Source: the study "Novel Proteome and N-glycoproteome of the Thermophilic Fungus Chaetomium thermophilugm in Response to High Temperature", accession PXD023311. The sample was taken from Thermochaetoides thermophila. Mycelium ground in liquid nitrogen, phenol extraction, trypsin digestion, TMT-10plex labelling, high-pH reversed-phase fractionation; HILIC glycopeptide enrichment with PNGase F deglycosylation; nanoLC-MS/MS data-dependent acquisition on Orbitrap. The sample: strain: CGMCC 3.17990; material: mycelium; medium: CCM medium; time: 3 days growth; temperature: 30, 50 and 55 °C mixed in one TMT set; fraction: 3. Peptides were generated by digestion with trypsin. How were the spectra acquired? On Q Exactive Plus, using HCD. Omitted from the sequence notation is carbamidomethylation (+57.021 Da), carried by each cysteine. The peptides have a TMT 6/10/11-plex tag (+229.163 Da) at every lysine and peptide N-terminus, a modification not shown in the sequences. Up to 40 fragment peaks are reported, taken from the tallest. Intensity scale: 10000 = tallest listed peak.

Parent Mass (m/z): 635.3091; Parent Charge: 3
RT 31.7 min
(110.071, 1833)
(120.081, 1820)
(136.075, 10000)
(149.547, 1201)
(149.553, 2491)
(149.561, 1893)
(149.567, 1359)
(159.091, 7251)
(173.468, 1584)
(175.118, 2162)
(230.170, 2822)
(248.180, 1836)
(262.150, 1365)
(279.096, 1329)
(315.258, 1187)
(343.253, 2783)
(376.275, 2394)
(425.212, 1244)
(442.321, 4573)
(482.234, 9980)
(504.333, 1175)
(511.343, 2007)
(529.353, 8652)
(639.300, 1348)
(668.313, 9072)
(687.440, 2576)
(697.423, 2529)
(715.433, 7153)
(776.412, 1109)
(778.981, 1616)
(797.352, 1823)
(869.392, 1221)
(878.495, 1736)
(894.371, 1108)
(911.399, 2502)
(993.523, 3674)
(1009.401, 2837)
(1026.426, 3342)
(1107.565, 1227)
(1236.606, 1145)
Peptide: LVSWYDNEWGYSR (99%)
Calculated monoisotopic mass: 1902.9104 Da | Mass error: -2.6 ppm | Explained intensity: 81% | Bond coverage: 12 of 12 | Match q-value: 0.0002 | Order not shown by the fragments: none
Fragment matches: imm. Y = 136.08; imm. W = 159.09; y1 = 175.12; cleaved tag = 230.17; y2 = 262.15; YD internal = 279.10; a1 = 315.26; b1 = 343.25; y3 = 425.21; b2 = 442.32; y4 = 482.23; b3-H2O = 511.34; b3 = 529.35; y5 = 668.31; a4 = 687.44; b4-H2O = 697.42; b4 = 715.43; y6 = 797.35; b5 = 878.50; y7-NH3 = 894.37; y7 = 911.40; b6 = 993.52; y8-NH3 = 1009.40; y8 = 1026.43; b7 = 1107.57; b8 = 1236.61